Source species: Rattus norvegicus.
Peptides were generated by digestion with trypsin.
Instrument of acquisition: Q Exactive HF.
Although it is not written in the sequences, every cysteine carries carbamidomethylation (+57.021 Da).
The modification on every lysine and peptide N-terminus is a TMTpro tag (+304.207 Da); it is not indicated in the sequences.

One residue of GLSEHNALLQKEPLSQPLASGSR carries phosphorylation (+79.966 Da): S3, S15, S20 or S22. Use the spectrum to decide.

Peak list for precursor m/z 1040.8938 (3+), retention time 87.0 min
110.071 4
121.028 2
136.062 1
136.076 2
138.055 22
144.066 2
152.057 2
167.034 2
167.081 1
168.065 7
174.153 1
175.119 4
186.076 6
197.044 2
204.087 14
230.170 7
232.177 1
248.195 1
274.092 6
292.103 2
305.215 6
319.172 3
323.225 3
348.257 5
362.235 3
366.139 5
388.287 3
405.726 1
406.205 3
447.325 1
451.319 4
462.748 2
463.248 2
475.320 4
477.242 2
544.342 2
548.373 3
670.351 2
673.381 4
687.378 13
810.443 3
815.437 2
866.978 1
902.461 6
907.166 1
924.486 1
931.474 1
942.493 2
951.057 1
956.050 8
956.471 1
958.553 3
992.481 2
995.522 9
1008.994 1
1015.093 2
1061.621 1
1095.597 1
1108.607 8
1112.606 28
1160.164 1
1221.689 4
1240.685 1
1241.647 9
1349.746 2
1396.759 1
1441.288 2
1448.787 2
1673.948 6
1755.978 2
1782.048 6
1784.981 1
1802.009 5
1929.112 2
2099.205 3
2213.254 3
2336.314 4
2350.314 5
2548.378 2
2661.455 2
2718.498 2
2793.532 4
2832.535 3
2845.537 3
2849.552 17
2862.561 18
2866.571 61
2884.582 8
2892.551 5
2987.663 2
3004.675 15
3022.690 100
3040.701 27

Supporting ion data: y9 at 902.461, y11 at 1112.606 and y12 at 1241.647. Fit: S3, not S15. Supporting ion data: y7 at 687.378, y11 at 1112.606 and y12 at 1241.647. Fit: S3, not S20. The fragment evidence, y7 at 687.378, y11 at 1112.606 and y12 at 1241.647, agrees with S3 but not with S22. Result: site S3, GLS[Phospho]EHNALLQKEPLSQPLASGSR.

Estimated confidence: 99%
Explained peaks: 1112.606 (y11), 687.378 (y7), 995.522 (b7-H3PO4), 1241.647 (y12), 956.050 (b12-H3PO4(2+)), 1108.607 (b8-H3PO4), 902.461 (y9), 1782.048 (b11-H3PO4), 1673.948 (y13), 305.215 (cleaved tag), 2350.314 (y19), 1802.009 (y14), 1221.689 (b9-H3PO4), 2336.314 (b16-H3PO4), 475.320 (b2), 175.119 (y1), 110.071 (immonium H), 673.381 (b4-H3PO4), 810.443 (b5-H3PO4), 406.205 (y4), 319.172 (y3), 2099.205 (y17), 2213.254 (y18), 362.235 (b1), 477.242 (y5), 463.248 (b6-H3PO4(2+) 13C), 815.437 (y8), 2661.455 (y22-H3PO4), 462.748 (b6-H3PO4(2+)), 544.342 (b3-H3PO4), 670.351 (y7-NH3), 1349.746 (b10-H3PO4), 2548.378 (y21-H3PO4), 924.486 (b6-H3PO4), 1784.981 (y14-NH3), 447.325 (a2), 405.726 (b5-H3PO4(2+))